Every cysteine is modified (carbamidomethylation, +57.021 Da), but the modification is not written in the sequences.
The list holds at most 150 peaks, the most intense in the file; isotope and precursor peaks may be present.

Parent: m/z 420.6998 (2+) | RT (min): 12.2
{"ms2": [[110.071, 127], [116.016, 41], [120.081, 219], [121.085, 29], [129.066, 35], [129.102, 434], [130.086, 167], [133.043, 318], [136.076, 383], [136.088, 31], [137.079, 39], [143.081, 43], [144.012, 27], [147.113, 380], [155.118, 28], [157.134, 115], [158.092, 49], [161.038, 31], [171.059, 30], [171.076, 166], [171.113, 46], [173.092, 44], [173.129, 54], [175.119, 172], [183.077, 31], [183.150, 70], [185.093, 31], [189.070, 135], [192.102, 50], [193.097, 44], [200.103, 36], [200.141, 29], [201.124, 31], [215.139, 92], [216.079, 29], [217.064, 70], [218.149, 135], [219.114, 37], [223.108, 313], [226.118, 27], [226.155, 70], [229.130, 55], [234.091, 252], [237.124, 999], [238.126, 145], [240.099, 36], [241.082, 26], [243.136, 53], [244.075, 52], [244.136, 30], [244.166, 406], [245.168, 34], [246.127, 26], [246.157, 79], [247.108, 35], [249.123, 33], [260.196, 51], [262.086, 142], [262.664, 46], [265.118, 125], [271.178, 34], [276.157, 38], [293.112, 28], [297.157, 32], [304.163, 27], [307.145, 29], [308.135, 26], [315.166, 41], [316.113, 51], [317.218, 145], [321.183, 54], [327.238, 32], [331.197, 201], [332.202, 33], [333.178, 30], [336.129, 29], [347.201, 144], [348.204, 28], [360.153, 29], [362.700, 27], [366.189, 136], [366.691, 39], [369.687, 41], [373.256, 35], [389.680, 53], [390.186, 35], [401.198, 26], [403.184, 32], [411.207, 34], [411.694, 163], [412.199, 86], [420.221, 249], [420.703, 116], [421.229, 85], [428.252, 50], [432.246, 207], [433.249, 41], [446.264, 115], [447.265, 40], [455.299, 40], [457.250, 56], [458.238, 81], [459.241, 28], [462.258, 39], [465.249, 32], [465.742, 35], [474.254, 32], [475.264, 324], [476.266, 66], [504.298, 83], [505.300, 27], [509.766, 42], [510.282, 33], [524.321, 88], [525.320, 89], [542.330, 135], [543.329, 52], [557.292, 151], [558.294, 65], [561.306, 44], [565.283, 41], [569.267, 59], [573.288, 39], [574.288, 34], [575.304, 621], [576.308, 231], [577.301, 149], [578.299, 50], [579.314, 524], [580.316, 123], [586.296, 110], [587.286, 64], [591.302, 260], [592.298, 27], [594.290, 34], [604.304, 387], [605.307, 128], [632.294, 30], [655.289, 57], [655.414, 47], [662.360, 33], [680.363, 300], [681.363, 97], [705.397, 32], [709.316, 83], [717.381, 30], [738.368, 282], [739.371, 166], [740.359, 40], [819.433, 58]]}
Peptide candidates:
1) CTFTSPK (near certain)
Formula: C36H57N9O12S; Calculated mass: 839.3847 Da; Precursor error: +0.4 ppm; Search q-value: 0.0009; Source protein: Protein wntless homolog (Wls, Q6DID7); Residues: 162-168; Precursor neutral mass: 839.385 Da; Order not shown by the fragments: none
Identified fragments: 120.081 (immonium F), 121.085 (immonium F isotope), 129.102 (y_1-18), 130.086 (y_1-17), 133.043 (a_1), 147.113 (y_1), 226.155 (y_2-18), 234.091 (a_2), 244.075 (b_2-18), 244.166 (y_2), 245.168 (y_2 isotope), 262.086 (b_2), 331.197 (y_3), 332.202 (y_3 isotope), 411.694 (prec-18^2+), 412.199 (prec-18^2+ isotope), 420.703 (prec^2+), 432.246 (y_4), 433.249 (y_4 isotope), 561.306 (y_5-18), 579.314 (y_5), 580.316 (y_5 isotope), 680.363 (y_6), 681.363 (y_6 isotope)
Probable second peptide in the scan: KVVQSLEQTAR/3 at m/z 420.24, with 175.119 (y_1), 246.157 (y_2), 327.238 (b_3), 455.299 (b_4), 475.264 (y_4), 542.330 (b_5), 604.304 (y_5), 655.414 (b_6)

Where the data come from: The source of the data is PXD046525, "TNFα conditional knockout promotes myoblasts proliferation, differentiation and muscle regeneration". Sample: Mus musculus. The digest was prepared with trypsin. Peptides were fragmented with HCD and the spectra were recorded on Orbitrap Exploris 480.